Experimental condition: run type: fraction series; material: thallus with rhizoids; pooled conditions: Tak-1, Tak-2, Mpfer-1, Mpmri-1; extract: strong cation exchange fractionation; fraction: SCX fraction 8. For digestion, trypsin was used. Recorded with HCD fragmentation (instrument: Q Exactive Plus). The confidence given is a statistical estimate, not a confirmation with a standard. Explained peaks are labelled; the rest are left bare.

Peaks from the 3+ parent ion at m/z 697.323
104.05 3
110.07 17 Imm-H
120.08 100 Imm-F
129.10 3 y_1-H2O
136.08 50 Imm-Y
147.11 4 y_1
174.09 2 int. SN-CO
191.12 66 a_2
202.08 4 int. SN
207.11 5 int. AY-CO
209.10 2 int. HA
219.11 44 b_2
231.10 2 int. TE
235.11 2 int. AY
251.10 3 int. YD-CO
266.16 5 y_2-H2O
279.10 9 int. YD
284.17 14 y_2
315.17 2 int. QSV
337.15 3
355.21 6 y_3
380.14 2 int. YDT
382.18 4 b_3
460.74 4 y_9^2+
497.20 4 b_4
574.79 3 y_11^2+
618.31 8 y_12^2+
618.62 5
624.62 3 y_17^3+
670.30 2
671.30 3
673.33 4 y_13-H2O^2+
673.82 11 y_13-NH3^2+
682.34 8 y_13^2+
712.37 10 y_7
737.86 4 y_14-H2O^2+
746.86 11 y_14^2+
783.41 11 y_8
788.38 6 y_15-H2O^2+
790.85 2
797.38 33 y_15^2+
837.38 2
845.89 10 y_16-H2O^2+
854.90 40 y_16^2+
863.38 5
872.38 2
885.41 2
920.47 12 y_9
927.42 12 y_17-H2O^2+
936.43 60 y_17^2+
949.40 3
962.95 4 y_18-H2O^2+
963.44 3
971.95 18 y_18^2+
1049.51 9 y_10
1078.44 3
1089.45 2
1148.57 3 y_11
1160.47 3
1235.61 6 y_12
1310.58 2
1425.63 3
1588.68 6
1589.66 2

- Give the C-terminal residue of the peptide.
  K, lysine.

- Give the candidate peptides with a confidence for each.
  FAYDTEQSVEHAGSNVAHK - 99%